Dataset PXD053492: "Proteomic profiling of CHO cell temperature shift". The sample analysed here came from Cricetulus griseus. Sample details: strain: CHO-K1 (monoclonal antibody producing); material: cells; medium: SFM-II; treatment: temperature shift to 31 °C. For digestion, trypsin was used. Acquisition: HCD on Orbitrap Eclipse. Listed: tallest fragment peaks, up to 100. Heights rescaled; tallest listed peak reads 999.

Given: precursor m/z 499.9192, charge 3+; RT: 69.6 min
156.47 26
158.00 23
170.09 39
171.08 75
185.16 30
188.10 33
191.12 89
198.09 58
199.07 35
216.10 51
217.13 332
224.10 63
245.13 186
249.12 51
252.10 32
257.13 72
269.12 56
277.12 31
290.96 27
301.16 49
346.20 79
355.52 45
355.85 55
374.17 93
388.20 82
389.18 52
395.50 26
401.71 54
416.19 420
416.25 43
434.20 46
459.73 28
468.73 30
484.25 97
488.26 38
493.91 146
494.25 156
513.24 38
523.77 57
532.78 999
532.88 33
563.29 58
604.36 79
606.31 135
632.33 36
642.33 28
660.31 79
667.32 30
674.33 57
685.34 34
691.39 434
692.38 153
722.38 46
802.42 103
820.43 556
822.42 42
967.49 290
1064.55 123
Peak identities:
604.36 → y5
691.39 → y6
346.20 → y6(2+)
820.43 → y7
967.49 → y8
484.25 → y8(2+)
1064.55 → y9
532.78 → y9(2+)
606.31 → y10(2+)
685.34 → y12(2+)
216.10 → b2
434.20 → b4
802.42 → y7-H2O
401.71 → y7-H2O(2+)
523.77 → y9-H2O(2+)
198.09 → b2-H2O
199.07 → b2-NH3
269.12 → b3-H2O
416.19 → b4-H2O
513.24 → b5-H2O
660.31 → b6-H2O
667.32 → b12-H2O(2+)
188.10 → a2
493.91 → precursor-H2O(3+)
494.25 → precursor-NH3(3+)
217.13 → FP-CO internal
245.13 → FP internal
249.12 → FE-CO internal
277.12 → FE internal
301.16 → SGR internal
374.17 → PFE internal
First choice: QSAFPFESGRPFK (prob. 0.99)
Formula: C70H100N18O19
Theoretical neutral mass: 1496.7412 Da
Error: -3.6 ppm
Bonds covered: 8 of 12
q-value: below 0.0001
Measured neutral mass: 1496.736 Da